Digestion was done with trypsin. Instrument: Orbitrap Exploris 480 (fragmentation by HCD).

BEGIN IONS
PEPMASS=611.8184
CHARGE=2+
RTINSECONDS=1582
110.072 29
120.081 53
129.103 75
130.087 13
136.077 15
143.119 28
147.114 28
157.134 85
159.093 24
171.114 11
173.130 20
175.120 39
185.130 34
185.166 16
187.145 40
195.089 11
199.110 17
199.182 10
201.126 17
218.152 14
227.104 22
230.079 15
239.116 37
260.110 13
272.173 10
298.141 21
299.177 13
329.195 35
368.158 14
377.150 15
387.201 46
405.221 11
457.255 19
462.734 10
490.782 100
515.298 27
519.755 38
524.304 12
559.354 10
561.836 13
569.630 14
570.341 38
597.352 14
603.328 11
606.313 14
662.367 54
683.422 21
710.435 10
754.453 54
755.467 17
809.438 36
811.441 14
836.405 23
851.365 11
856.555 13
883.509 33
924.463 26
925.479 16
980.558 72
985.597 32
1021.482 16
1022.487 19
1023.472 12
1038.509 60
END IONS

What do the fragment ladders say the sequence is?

The precursor sits at m/z 611.8184 with charge 2+, so the neutral mass is 1221.622 Da.

y ladder as read from the C-terminus, with water plus a proton (19.018) as the base:
y1 175.120: +156.102 = R
y3 387.201: +212.081 = a mass that would fit D + P
y4 515.298: +128.097 = K
y5 662.367: +147.069 = F
y6 809.438: +147.071 = F
y7 924.463: +115.025 = D
y8 1038.509: +114.046 = N
Subtracting the last y ion from MH+: 184.12 = a mass that would fit A + L/I

b series | from N-terminus | start H+ (1.007):
b2 185.130: +184.123 = a mass that would fit A + L/I
b3 299.177: +114.047 = N

These singly charged ions give only part of the sequence: <gap 184.123>NDFFK<gap 212.081>R.

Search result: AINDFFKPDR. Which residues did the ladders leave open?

AI accounts for the 184.123 gap (calc. 184.121).
PD accounts for the 212.081 gap (calc. 212.080).
Total: 1221.614 Da calculated, 1221.622 Da from the precursor.

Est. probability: 99%
Ion assignments:
* 120.081 = imm. F
* 157.134 = a(2)
* 175.120 = y(1)
* 185.130 = b(2)
* 299.177 = b(3)
* 377.150 = internal-NDF
* 387.201 = y(3)
* 405.221 = y(6)++
* 462.734 = y(7)++
* 515.298 = y(4)
* 519.755 = y(8)++
* 662.367 = y(5)
* 809.438 = y(6)
* 924.463 = y(7)
* 1021.482 = y(8)-NH3
* 1022.487 = y(8)-NH3 M+1
* 1038.509 = y(8)